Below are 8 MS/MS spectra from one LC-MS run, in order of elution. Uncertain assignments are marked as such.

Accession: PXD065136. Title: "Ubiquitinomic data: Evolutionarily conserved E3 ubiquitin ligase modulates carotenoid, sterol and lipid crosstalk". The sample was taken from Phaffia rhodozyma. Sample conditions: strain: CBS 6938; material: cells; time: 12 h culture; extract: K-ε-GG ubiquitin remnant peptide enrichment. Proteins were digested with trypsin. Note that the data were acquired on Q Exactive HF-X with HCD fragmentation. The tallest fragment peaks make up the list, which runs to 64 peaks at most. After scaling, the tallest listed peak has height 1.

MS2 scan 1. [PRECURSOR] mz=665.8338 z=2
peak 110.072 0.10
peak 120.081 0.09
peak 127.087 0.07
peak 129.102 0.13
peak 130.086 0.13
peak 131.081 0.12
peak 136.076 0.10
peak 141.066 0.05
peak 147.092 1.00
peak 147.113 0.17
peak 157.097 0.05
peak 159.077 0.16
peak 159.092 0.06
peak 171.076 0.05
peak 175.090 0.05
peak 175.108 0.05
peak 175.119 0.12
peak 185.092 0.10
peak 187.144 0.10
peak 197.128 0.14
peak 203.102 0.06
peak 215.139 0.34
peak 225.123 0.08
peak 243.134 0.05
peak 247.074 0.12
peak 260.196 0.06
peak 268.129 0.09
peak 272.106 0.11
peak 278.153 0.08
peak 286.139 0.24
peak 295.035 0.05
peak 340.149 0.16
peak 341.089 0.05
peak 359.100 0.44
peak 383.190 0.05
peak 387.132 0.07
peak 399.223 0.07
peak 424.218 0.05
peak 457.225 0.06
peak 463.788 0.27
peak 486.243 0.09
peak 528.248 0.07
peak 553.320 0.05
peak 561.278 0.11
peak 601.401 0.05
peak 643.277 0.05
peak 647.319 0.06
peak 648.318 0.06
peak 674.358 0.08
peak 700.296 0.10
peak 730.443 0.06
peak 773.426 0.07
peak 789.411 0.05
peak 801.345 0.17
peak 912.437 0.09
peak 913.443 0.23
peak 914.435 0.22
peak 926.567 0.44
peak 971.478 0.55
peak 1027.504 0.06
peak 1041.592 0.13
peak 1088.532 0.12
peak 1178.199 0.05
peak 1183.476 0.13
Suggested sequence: TTTILTGN[Deamidated]SYMK, almost certain
Ion assignments: y(1)-H2O 129.10 | y(1)-NH3 130.09 | Y immonium 136.08 | y(1) 147.11 | a(2) 175.11 | b(2)-H2O 185.09 | b(2) 203.10 | y(2) 278.15 | b(3)-H2O 286.14 | b(4)-H2O 399.22 | y(4) 528.25 | y(5) 643.28 | y(6) 700.30 | y(7) 801.35 | y(8) 914.44 | y(9) 1027.50

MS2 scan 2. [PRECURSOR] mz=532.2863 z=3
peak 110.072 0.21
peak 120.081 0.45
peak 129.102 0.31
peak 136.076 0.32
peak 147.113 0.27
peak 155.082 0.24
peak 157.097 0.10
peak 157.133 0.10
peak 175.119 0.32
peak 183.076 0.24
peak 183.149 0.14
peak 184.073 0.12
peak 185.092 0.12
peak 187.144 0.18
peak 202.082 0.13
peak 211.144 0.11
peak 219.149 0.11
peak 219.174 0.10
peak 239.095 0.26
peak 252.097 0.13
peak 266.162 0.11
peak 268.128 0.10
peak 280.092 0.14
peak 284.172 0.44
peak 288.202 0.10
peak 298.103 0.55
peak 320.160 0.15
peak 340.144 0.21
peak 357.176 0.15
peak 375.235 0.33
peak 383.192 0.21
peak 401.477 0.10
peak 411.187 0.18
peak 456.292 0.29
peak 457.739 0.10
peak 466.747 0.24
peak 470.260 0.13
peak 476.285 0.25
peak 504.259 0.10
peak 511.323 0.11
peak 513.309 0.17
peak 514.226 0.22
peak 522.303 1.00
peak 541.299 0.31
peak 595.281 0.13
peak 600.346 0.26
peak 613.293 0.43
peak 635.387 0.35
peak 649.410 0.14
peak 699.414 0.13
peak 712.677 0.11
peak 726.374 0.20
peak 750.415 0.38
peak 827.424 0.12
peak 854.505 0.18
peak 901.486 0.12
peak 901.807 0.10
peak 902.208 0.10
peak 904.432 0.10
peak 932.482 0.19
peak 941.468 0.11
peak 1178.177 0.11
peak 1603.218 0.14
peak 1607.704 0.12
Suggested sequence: PSTALALNTIVDDHK, almost certain
Ion assignments: H immonium 110.07 | y(1)-H2O 129.10 | y(1) 147.11 | a(2) 157.10 | b(2) 185.09 | y(2)-H2O 266.16 | b(3)-H2O 268.13 | y(2) 284.17 | b(4) 357.18 | b(5) 470.26 | y(4) 514.23 | b(6) 541.30 | y(5)-H2O 595.28 | y(5) 613.29 | y(6) 726.37 | b(8)-H2O 750.42 | y(7) 827.42 | y(8) 941.47

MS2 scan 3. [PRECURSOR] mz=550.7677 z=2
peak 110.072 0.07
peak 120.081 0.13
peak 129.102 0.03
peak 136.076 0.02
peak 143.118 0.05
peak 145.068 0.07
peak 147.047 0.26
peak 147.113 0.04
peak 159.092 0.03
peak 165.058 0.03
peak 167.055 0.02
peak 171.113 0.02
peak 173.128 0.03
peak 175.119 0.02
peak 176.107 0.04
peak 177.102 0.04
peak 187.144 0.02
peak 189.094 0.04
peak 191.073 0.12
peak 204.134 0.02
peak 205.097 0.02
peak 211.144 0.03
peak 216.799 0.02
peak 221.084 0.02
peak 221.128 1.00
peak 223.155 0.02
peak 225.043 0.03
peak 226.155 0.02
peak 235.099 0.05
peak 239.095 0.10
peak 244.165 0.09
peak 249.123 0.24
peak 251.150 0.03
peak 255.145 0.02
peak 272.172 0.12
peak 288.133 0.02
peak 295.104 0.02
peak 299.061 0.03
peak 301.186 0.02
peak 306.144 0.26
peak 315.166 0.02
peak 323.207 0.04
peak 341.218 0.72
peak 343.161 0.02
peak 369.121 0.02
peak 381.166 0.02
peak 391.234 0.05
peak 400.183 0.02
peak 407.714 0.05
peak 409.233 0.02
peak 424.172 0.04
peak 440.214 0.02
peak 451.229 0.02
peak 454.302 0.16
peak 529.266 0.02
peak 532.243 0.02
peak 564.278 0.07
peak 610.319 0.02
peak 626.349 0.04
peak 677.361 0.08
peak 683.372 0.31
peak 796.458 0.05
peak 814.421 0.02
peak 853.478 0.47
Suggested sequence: [Carbamyl]-GWHLYEPR, less likely
Ion assignments: H immonium 110.07 | Y immonium 136.08 | W immonium 159.09 | y(1) 175.12 | y(2)-NH3 255.15 | y(2) 272.17 | y(6) 2+ 407.71 | b(3) 424.17 | y(4) 564.28 | y(5) 677.36 | y(6) 814.42

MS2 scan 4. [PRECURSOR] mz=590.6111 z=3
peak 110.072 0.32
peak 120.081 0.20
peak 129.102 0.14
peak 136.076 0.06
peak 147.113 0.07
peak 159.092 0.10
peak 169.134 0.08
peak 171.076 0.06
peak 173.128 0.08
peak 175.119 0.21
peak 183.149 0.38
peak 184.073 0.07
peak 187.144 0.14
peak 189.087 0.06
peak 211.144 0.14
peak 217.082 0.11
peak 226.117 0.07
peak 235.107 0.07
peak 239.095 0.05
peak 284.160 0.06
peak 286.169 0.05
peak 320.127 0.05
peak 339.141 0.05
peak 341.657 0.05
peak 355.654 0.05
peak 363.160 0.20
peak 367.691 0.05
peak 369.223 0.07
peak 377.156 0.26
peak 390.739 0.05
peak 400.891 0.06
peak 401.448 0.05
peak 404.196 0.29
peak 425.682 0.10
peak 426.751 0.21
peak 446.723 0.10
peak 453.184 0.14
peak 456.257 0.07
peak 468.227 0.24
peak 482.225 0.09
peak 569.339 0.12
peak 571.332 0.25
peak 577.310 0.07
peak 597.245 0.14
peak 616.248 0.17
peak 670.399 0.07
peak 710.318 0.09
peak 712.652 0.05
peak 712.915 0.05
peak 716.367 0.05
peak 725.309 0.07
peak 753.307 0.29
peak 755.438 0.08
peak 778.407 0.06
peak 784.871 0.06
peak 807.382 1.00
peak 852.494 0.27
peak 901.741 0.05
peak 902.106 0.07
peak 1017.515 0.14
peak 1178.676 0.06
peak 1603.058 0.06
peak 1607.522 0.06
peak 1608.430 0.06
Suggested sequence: [Carbamyl]-SAHNYHPLPIC[Carbamidomethyl]FDR, highly likely
Ion assignments: H immonium 110.07 | F immonium 120.08 | Y immonium 136.08 | y(1) 175.12 | internal PL-CO 183.15 | b(2)-H2O 184.07 | internal PL 211.14 | b(3) 339.14 | b(6) 2+ 377.16 | y(6) 2+ 404.20 | b(7) 2+ 425.68 | b(4) 453.18 | b(8) 2+ 482.23 | y(4) 597.25 | b(5) 616.25 | a(6) 725.31 | b(6) 753.31 | y(12) 2+ 784.87 | y(6) 807.38 | y(8) 1017.52

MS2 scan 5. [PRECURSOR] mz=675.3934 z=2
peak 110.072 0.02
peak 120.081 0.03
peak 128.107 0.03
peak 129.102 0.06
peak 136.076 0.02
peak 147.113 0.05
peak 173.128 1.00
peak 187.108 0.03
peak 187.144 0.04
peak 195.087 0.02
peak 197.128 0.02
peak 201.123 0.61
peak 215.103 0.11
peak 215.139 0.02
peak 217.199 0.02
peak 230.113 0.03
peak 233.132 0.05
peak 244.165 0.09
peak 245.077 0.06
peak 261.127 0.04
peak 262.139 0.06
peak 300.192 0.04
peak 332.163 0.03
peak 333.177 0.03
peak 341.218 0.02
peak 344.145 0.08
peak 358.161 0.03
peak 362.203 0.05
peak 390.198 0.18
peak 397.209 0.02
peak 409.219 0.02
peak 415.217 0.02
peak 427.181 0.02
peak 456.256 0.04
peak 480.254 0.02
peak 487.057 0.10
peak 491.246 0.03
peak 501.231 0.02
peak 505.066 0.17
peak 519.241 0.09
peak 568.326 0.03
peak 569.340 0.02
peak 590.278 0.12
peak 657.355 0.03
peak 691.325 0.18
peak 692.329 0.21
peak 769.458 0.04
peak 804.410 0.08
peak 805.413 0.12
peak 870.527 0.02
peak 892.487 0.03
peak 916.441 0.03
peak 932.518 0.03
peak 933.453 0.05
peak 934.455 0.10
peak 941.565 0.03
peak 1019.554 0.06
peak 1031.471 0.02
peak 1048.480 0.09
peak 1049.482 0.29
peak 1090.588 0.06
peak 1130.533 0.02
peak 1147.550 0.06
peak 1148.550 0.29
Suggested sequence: TIGHAIEAVLTPK, more likely than not
Ion assignments: H immonium 110.07 | y(1)-H2O 129.10 | y(1) 147.11 | a(2) 187.14 | b(2)-H2O 197.13 | b(2) 215.14 | y(2) 244.17 | b(8) 2+ 397.21 | b(4) 409.22 | b(5) 480.25 | y(11) 2+ 568.33 | y(8) 870.53 | b(9) 892.49 | y(9) 941.57

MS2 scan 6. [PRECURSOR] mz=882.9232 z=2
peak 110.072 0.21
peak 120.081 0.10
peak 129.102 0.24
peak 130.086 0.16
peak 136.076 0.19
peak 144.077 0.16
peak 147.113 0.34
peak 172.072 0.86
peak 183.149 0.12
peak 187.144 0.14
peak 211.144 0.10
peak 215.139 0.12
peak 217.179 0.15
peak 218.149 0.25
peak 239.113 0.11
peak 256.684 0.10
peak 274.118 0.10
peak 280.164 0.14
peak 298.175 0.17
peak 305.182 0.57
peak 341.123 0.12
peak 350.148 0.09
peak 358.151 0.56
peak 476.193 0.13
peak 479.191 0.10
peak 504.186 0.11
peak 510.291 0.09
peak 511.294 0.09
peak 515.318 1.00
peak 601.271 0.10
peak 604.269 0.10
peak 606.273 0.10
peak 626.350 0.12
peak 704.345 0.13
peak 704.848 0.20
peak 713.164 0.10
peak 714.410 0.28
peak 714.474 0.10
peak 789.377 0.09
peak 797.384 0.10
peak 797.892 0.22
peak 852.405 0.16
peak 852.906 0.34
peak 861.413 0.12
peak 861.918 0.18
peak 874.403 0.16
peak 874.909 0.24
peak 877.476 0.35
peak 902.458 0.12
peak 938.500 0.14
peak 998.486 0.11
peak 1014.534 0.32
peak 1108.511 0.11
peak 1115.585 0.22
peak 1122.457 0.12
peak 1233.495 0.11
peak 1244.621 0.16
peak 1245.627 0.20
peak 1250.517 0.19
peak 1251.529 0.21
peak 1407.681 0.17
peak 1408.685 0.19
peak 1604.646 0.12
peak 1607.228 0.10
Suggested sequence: [Carbamyl]-QWYETHYAQPLSAK, highly likely
Ion assignments: H immonium 110.07 | y(1)-H2O 129.10 | y(1)-NH3 130.09 | Y immonium 136.08 | a(1) 144.08 | y(1) 147.11 | b(1) 172.07 | internal PL-CO 183.15 | internal PL 211.14 | y(2) 218.15 | internal TH 239.11 | internal PLS-H2O 280.16 | internal PLS 298.18 | y(3) 305.18 | b(2)-NH3 341.12 | internal WY 350.15 | b(2) 358.15 | internal WYE 479.19 | b(3)-NH3 504.19 | y(5) 515.32 | y(6)-NH3 626.35 | y(12) 2+ 704.35 | y(12) 2+ iso1 704.85 | y(7) 714.41 | y(13) 2+ 797.38 | prec-NH3 2+ 874.40 | prec-NH3 2+ iso1 874.91 | y(8) 877.48 | y(9) 1014.53 | y(10) 1115.59 | b(8) 1122.46 | b(9)-NH3 1233.50 | y(11) 1244.62 | y(11) iso1 1245.63 | b(9) 1250.52 | b(9) iso1 1251.53 | y(12) 1407.68 | y(12) iso1 1408.69

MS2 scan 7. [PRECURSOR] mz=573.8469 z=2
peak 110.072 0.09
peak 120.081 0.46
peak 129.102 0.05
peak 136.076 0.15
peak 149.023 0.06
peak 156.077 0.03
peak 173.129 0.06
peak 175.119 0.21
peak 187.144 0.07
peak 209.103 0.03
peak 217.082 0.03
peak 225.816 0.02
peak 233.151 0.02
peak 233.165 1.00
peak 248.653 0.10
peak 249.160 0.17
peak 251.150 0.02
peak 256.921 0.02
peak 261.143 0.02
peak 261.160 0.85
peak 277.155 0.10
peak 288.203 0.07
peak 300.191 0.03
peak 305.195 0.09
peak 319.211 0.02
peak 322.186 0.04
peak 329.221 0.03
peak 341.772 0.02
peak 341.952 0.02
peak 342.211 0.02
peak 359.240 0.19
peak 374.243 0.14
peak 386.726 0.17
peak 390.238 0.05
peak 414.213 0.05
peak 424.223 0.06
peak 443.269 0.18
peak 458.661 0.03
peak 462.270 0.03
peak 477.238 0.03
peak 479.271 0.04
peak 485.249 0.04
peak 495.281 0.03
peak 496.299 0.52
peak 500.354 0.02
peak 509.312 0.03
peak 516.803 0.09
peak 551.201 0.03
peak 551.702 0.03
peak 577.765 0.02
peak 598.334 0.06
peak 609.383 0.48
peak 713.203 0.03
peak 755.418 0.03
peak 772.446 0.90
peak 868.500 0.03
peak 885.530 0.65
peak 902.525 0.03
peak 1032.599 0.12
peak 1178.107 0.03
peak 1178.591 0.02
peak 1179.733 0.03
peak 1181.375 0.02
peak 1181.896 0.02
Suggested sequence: LFIYLHAIR picked at isotope +1, almost certain
Ion assignments: H immonium 110.07 | F immonium 120.08 | Y immonium 136.08 | y(1) 175.12 | internal HA 209.10 | a(2) 233.17 | y(4) 2+ 248.65 | internal IY-CO 249.16 | internal LH 251.15 | b(2) 261.16 | internal IY 277.16 | y(2) 288.20 | y(5) 2+ 305.20 | internal LHA 322.19 | y(3)-NH3 342.21 | y(3) 359.24 | b(3) 374.24 | y(6) 2+ 386.73 | internal IYL 390.24 | internal YLH 414.21 | internal FIY 424.22 | y(7) 2+ 443.27 | y(4)-NH3 479.27 | internal YLHA 485.25 | y(4) 496.30 | y(8) 2+ 516.80 | y(5) 609.38 | y(6)-NH3 755.42 | y(6) 772.45 | y(7)-NH3 868.50 | y(7) 885.53 | y(8) 1032.60

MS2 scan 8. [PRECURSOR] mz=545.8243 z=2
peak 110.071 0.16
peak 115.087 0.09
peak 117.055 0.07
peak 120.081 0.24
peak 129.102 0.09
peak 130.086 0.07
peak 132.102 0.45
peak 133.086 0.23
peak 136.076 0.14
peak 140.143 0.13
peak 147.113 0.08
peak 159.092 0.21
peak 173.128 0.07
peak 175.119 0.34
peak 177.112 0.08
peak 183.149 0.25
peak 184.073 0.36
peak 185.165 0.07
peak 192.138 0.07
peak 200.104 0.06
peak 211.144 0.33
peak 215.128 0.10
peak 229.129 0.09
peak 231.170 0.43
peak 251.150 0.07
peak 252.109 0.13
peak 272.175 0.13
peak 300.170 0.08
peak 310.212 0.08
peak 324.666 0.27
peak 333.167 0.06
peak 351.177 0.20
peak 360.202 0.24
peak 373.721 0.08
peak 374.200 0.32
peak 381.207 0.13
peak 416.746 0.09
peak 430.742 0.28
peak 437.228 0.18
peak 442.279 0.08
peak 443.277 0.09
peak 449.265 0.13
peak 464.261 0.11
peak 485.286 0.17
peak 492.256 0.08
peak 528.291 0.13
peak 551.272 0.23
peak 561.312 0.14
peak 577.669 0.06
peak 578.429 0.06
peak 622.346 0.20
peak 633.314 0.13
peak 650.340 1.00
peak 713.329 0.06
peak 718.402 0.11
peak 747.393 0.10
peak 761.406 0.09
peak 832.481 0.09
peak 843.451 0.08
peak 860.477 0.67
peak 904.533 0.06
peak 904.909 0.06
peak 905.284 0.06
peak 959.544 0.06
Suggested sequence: WLHNVPLVL, almost certain
Ion assignments: H immonium 110.07 | y(1) 132.10 | W immonium 159.09 | internal PL-CO 183.15 | internal PL 211.14 | y(2) 231.17 | internal LH 251.15 | internal HN 252.11 | a(2) 272.18 | b(2) 300.17 | internal VPL 310.21 | internal HNV 351.18 | b(6) 2+ 374.20 | b(7) 2+ 430.74 | b(3) 437.23 | internal LHNV 464.26 | b(4) 551.27 | a(5) 622.35 | b(5)-NH3 633.31 | b(5) 650.34 | b(6) 747.39 | a(7) 832.48 | b(7)-NH3 843.45 | b(7) 860.48 | b(8) 959.54